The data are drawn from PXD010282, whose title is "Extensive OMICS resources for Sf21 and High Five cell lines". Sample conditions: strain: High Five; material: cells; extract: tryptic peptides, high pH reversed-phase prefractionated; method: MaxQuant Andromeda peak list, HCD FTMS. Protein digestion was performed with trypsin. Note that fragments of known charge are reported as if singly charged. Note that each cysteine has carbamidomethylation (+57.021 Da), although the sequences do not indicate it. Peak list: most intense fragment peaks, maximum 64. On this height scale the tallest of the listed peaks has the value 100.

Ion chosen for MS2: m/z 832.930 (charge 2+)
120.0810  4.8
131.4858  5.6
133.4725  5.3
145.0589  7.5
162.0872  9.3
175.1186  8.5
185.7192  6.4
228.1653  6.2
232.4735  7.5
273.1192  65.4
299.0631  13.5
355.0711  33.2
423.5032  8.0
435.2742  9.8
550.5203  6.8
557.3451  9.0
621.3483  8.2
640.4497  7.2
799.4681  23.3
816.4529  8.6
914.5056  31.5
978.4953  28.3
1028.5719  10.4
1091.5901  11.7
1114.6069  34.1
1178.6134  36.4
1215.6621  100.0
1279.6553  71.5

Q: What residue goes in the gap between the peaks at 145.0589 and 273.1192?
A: The two peaks differ by 128.0603; this matches glutamine (Q), residue mass 128.0586.

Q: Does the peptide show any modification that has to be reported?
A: Yes - oxidation on M14.

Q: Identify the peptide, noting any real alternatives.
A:
1. SGQITSLDELTVVM(ox)R, 99%

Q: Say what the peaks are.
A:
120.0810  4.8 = ?
131.4858  5.6 = ?
133.4725  5.3 = ?
145.0589  7.5 = b2
162.0872  9.3 = ?
175.1186  8.5 = y1
185.7192  6.4 = ?
228.1653  6.2 = ?
232.4735  7.5 = ?
273.1192  65.4 = b3
299.0631  13.5 = ?
355.0711  33.2 = ?
423.5032  8.0 = ?
435.2742  9.8 = ?
550.5203  6.8 = ?
557.3451  9.0 = y5-CH4SO
621.3483  8.2 = y5
640.4497  7.2 = ?
799.4681  23.3 = y7-CH4SO
816.4529  8.6 = ?
914.5056  31.5 = ?
978.4953  28.3 = y8
1028.5719  10.4 = ?
1091.5901  11.7 = y9
1114.6069  34.1 = y10-CH4SO
1178.6134  36.4 = y10
1215.6621  100.0 = y11-CH4SO
1279.6553  71.5 = y11

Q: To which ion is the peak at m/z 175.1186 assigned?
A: The signal at m/z 175.1186 is annotated y1: the last residue (R), charge 1+.